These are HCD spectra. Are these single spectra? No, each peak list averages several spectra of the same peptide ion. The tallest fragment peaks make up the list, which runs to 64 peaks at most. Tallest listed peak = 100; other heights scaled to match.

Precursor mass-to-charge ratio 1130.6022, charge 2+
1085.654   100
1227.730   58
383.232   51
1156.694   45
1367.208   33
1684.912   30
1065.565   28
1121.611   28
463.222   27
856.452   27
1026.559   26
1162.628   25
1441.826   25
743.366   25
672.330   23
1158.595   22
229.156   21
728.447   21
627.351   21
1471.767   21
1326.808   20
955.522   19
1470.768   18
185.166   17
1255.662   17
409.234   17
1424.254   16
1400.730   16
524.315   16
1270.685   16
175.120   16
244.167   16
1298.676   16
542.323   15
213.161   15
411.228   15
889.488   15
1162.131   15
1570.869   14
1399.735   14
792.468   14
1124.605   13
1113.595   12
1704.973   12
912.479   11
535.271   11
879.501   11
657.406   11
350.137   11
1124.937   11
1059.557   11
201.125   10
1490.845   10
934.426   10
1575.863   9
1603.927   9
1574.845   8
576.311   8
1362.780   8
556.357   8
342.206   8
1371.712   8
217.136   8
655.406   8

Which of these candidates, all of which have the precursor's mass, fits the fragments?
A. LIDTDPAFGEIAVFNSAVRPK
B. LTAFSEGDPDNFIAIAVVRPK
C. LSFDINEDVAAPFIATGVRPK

Answer C: LSFDINEDVAAPFIATGVRPK.

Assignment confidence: 99%
Assigned peaks:
b2 201.125
y2 244.167
internal SFD 350.137
b4 463.222
y5 556.357
b5 576.311
y6 657.406
y7 728.447
b8 934.426
y10 1085.654
precursor-H2O++ 1121.611
y11 1156.694
y12 1227.730
y13 1326.808
y14 1441.826
y15 1570.869
y16 1684.912